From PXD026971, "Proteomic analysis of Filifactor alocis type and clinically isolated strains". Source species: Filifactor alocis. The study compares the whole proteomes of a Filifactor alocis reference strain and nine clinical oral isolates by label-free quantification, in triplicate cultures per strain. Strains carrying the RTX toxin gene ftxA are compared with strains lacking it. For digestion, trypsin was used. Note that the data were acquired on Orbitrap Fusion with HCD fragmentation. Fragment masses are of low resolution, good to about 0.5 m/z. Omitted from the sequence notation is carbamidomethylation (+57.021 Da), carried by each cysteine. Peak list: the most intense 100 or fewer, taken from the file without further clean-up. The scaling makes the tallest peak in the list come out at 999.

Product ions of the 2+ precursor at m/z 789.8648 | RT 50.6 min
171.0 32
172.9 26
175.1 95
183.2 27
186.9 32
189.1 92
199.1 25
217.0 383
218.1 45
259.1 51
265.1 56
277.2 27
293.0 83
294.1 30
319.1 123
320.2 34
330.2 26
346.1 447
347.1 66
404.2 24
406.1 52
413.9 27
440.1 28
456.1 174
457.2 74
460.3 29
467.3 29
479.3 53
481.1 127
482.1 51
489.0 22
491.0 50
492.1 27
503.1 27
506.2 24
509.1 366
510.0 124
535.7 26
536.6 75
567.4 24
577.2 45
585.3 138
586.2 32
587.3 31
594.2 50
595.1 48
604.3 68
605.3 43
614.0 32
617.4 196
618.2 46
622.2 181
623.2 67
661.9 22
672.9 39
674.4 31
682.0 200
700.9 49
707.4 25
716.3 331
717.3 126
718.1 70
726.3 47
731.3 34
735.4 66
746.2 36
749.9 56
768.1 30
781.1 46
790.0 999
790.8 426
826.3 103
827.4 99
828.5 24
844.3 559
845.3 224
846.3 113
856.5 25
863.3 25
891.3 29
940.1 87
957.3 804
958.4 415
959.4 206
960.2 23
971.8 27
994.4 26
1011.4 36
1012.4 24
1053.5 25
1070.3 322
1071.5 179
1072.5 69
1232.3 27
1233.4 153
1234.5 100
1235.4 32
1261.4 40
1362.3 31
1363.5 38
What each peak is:
| m/z | ion |
|---|---|
| 175.1 | y1 |
| 319.1 | y3 |
| 456.1 | y4 |
| 585.3 | y5 |
| 716.3 | y6 |
| 844.3 | y7 |
| 957.3 | y8 |
| 479.3 | y8^2 |
| 1070.3 | y9 |
| 535.7 | y9^2 |
| 1233.4 | y10 |
| 617.4 | y10^2 |
| 682.0 | y11^2 |
| 217.0 | b2 |
| 346.1 | b3 |
| 509.1 | b4 |
| 622.2 | b5 |
| 863.3 | b7 |
| 994.4 | b8 |
| 826.3 | y7-18 |
| 1053.5 | y9-17 |
| 199.1 | b2-18 |
| 491.0 | b4-18 |
| 604.3 | b5-18 |
| 189.1 | a2 |
| 481.1 | a4 |
| 594.2 | a5 |
| 457.2 | y4 M+1 |
| 510.0 | b4 M+1 |
| 586.2 | y5 M+1 |
| 623.2 | b5 M+1 |
| 958.4 | y8 M+1 |
| 1234.5 | y10 M+1 |
Assignment: SEEYILQMEHGSR - 99%
Error: +0.4 ppm
Share of listed intensity explained: 56%
Protein match: Iron-only hydrogenase maturation rSAM protein HydG (hydG, D6GSQ0)
Location: 458-470
Observed mass: 1577.715 Da